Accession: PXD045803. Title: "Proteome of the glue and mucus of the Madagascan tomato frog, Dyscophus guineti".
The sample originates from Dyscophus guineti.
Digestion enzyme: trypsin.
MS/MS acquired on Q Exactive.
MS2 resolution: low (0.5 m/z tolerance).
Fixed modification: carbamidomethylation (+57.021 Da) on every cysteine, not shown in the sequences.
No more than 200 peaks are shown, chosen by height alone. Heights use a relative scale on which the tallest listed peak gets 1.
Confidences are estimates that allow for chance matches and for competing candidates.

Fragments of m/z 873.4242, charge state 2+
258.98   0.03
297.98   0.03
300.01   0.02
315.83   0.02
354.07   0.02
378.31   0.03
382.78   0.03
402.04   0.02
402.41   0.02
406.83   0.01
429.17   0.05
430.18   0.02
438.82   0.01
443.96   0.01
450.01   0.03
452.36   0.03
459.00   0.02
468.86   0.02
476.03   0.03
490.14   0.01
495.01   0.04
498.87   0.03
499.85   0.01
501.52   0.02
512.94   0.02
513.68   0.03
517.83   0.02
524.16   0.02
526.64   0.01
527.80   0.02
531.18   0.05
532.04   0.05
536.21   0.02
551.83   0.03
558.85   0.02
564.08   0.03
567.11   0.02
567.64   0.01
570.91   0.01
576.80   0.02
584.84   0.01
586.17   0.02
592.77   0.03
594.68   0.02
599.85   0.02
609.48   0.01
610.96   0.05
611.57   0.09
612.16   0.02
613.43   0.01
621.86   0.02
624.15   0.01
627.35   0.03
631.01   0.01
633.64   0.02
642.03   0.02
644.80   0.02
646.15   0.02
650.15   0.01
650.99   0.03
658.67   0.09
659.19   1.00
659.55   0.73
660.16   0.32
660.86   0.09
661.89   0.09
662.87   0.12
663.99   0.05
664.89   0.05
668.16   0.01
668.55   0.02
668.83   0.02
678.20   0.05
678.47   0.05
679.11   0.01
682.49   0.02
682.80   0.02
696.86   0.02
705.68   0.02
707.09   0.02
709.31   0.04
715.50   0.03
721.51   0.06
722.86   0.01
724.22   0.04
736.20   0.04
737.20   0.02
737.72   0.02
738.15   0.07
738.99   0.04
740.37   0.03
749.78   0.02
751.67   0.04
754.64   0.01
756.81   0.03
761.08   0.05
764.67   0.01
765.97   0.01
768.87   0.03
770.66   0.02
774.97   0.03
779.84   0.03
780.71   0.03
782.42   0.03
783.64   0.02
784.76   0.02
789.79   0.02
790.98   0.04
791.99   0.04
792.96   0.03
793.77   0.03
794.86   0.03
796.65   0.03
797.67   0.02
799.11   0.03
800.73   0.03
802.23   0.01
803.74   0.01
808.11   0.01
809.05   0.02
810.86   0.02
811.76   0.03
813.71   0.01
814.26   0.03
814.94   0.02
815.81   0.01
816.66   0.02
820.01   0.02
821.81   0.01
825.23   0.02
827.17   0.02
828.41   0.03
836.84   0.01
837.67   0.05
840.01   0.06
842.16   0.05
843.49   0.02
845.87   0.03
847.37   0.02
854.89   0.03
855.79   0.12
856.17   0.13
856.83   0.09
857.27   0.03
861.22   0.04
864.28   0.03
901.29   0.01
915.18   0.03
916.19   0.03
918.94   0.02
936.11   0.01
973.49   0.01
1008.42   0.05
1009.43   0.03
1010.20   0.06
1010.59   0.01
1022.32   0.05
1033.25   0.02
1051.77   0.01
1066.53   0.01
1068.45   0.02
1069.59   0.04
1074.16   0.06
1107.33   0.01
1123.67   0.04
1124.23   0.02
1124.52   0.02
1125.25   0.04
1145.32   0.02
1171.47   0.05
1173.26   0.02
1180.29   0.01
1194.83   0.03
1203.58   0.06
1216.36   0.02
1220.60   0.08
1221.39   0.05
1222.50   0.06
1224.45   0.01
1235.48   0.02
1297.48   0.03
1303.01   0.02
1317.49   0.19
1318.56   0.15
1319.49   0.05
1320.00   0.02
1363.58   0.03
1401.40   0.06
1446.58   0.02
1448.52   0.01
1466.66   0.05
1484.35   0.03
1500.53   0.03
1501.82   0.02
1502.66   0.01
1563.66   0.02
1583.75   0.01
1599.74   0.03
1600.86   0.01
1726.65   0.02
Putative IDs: unidentified
Measured neutral mass: 1744.834 Da